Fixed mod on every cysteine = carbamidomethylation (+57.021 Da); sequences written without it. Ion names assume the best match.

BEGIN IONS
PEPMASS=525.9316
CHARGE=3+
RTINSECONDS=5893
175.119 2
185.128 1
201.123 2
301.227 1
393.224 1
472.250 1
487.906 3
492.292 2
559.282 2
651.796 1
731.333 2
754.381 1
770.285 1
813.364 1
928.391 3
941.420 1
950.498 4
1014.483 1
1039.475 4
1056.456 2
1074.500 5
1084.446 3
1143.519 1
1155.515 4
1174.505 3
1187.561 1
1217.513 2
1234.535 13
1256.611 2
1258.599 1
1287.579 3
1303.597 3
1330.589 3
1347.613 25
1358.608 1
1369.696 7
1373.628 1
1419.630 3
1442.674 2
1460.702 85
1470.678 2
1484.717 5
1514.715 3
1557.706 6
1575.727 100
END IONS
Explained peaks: 175.12 (y1), 472.25 (y4), 559.28 (y5), 731.33 (y7)
Hits:
1. VWFDIAIGDSPAER [highly likely]
Elemental formula: C72H106N18O22
Theoretical neutral mass: 1574.7729 Da
Backbone bonds with an ion: 4 of 13
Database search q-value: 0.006
Residues the ladder does not order: V1-I7, G8-D9, P11-E13

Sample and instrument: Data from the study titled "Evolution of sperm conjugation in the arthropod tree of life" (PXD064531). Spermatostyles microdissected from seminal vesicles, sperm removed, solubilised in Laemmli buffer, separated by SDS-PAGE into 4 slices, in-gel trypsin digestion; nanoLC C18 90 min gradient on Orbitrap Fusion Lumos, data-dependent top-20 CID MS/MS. Protein cleavage by trypsin. The instrument in this experiment was Orbitrap Fusion Lumos.